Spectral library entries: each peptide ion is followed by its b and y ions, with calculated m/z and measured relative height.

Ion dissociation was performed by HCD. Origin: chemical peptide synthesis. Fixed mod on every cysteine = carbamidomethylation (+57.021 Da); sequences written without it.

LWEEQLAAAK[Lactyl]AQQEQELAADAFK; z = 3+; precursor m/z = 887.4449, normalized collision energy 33
BEGIN PEAKS
147.113	27% y(1)
183.113	3% y(3) 2+
294.181	39% y(2)
300.171	59% b(2)
365.218	50% y(3)
429.213	23% b(3)
480.245	56% y(4)
551.282	63% y(5)
558.256	16% b(4)
622.320	100% y(6)
686.314	30% b(5)
735.404	67% y(7)
799.398	34% b(6)
864.446	55% y(8)
870.436	40% b(7)
941.473	38% b(8)
992.505	57% y(9)
1012.510	40% b(9)
1121.547	77% y(10)
1212.626	11% b(10)
1249.606	57% y(11)
1283.663	4% b(11)
1377.664	29% y(12)
1411.722	2% b(12)
1448.702	51% y(13)
1648.818	6% y(14)
1719.855	5% y(15)
1790.892	2% y(16)
END PEAKS

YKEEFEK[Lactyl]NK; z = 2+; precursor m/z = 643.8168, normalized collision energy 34
BEGIN PEAKS
147.113	10% y(1)
261.156	19% y(2)
292.166	26% b(2)
421.208	16% b(3)
461.272	26% y(3)
513.743	1% b(7) 2+
550.251	4% b(4)
562.285	32% y(8) 2+
570.764	1% b(8) 2+
590.314	14% y(4)
697.319	2% b(5)
737.383	28% y(5)
826.362	3% b(6)
866.425	30% y(6)
995.468	100% y(7)
1026.478	3% b(7)
1123.563	7% y(8)
1140.521	2% b(8)
END PEAKS

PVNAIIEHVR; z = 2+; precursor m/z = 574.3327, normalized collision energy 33
BEGIN PEAKS
175.119	52% y(1)
197.128	30% b(2)
274.187	4% y(2)
311.171	22% b(3)
382.208	30% b(4)
383.732	4% y(6) 2+
411.246	15% y(3)
419.251	4% y(7) 2+
476.272	7% y(8) 2+
487.277	6% b(9) 2+
495.293	7% b(5)
525.806	3% y(9) 2+
540.289	18% y(4)
653.373	46% y(5)
766.457	35% y(6)
837.494	25% y(7)
951.537	100% y(8)
1050.605	20% y(9)
END PEAKS

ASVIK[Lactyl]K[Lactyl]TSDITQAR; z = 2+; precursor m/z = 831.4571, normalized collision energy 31
BEGIN PEAKS
159.076	8% b(2)
175.119	26% y(1)
246.156	16% y(2)
258.145	48% b(3)
371.229	20% b(4)
374.215	12% y(3)
475.262	31% y(4)
537.787	1% b(9) 2+
571.345	19% b(5)
588.346	30% y(5)
646.346	27% y(10) 2+
702.888	6% y(11) 2+
703.373	16% y(6)
752.422	1% y(12) 2+
771.461	7% b(6)
790.405	42% y(7)
891.453	100% y(8)
959.541	1% b(8)
1074.568	6% b(9)
1091.569	98% y(9)
1187.652	1% b(10)
1288.699	1% b(11)
1291.685	50% y(10)
1404.769	10% y(11)
1416.758	1% b(12)
END PEAKS

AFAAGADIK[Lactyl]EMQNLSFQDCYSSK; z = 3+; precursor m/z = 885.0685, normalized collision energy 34
BEGIN PEAKS
147.113	100% y(1)
219.113	49% b(2)
290.150	47% b(3)
484.240	30% y(4)
1005.467	46% b(18) 2+
1177.556	45% b(11)
END PEAKS

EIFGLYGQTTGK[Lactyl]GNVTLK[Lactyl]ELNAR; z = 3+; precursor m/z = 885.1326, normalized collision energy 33
BEGIN PEAKS
175.119	17% y(1)
243.134	19% b(2)
246.156	12% y(2)
360.199	19% y(3)
390.202	3% b(3)
401.725	4% y(6) 2+
447.224	20% b(4)
458.267	4% y(7) 2+
473.283	21% y(4)
560.308	8% b(5)
602.326	43% y(5)
723.371	2% b(6)
780.393	2% b(7)
802.442	67% y(6)
908.451	5% b(8)
915.526	44% y(7)
1009.499	3% b(9)
1016.573	100% y(8)
1110.547	7% b(10)
1115.642	18% y(9)
1229.685	11% y(10)
1286.706	31% y(11)
1543.844	7% y(13)
1644.891	2% y(14)
END PEAKS

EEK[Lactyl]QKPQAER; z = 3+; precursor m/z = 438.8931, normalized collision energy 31
BEGIN PEAKS
175.119	32% y(1)
188.103	1% y(3) 2+
259.092	2% b(2)
300.659	44% y(5) 2+
304.162	7% y(2)
364.706	43% y(6) 2+
375.199	30% y(3)
406.711	9% b(6) 2+
428.735	26% y(7) 2+
459.209	4% b(3)
503.257	17% y(4)
506.259	1% b(8) 2+
528.793	55% y(8) 2+
587.267	5% b(4)
593.315	5% y(9) 2+
600.310	100% y(5)
728.405	10% y(6)
1011.511	1% b(8)
END PEAKS

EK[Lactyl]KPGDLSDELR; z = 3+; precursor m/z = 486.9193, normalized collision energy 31
BEGIN PEAKS
175.119	26% y(1)
209.126	1% y(3) 2+
266.640	2% y(4) 2+
278.160	1% b(4) 2+
288.203	33% y(2)
306.671	1% b(5) 2+
310.156	4% y(5) 2+
330.166	7% b(2)
364.185	1% b(6) 2+
366.698	1% y(6) 2+
417.246	33% y(3)
464.243	1% b(8) 2+
501.249	4% y(9) 2+
532.273	57% y(4)
565.296	19% y(10) 2+
612.335	1% b(5)
619.305	100% y(5)
665.354	3% y(11) 2+
727.362	5% b(6)
732.389	11% y(6)
840.446	1% b(7)
847.416	3% y(7)
904.437	3% y(8)
1001.490	6% y(9)
1042.505	1% b(9)
END PEAKS

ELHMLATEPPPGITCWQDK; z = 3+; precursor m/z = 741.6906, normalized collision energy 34
BEGIN PEAKS
147.113	17% y(1)
243.134	4% b(2)
262.140	9% y(2)
380.193	43% b(3)
390.198	7% y(3)
511.233	33% b(4)
552.761	38% y(9) 2+
576.278	12% y(4)
601.287	100% y(10) 2+
624.317	40% b(5)
649.814	37% y(11) 2+
695.354	34% b(6)
736.308	14% y(5)
796.402	14% b(7)
837.356	25% y(6)
925.445	30% b(8)
950.440	6% y(7)
1007.461	26% y(8)
1022.498	4% b(9)
1104.514	97% y(9)
1201.567	38% y(10)
1298.620	8% y(11)
END PEAKS

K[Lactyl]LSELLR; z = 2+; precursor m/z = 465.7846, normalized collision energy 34
BEGIN PEAKS
175.119	31% y(1)
288.203	6% y(2)
314.207	6% b(2)
401.239	4% b(3)
401.287	10% y(3)
530.282	1% b(4)
530.330	6% y(4)
617.362	100% y(5)
730.446	39% y(6)
END PEAKS

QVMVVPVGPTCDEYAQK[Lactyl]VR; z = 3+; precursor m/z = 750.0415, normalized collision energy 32
BEGIN PEAKS
175.119	100% y(1)
228.134	46% b(2)
274.187	28% y(2)
301.685	7% y(4) 2+
359.175	78% b(3)
458.243	67% b(4)
474.303	73% y(3)
557.312	48% b(5)
602.362	62% y(4)
620.785	1% y(9) 2+
673.399	92% y(5)
748.346	25% y(12) 2+
753.433	10% b(7)
810.454	15% b(8)
836.462	53% y(6)
965.505	55% y(7)
1008.555	2% b(10)
1080.532	43% y(8)
1168.585	2% b(11)
1283.612	6% b(12)
1495.685	10% y(12)
END PEAKS